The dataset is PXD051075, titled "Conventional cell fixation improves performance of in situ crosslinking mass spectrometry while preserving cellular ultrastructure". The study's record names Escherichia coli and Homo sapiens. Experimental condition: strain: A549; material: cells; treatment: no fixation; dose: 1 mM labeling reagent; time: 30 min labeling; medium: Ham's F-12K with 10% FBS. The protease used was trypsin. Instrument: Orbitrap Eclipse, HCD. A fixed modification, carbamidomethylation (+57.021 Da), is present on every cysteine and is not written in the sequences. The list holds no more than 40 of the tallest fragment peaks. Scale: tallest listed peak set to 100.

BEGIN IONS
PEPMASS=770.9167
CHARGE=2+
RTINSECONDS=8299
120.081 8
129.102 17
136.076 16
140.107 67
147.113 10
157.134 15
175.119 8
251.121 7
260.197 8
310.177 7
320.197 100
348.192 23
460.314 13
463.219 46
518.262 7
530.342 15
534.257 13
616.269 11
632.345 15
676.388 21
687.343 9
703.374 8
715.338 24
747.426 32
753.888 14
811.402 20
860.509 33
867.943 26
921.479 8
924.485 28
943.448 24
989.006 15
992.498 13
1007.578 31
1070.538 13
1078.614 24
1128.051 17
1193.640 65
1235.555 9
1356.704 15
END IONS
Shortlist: {"K[Propionyl]YDAFLASESLIK": "fairly confident"}
Modifications: propionylation on K1
Backbone bonds with an ion: 10 of 12
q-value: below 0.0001
Taxon: Homo sapiens
Measured neutral mass: 1539.819 Da
Order taken from the database: S8-E9, S10-L11
Ions assigned:
- a2, 320.197
- y11, 1193.640
- b3, 463.219
- y8, 860.509
- y7, 747.426
- y9, 1007.578
- y10, 1078.614
- b2, 348.192
- y6, 676.388
- y1-H2O, 129.102
- imm. Y, 136.076
- a1, 157.134
- y12, 1356.704
- y4, 460.314
- b4, 534.257
- y1, 147.113
- imm. F, 120.081
- y2, 260.197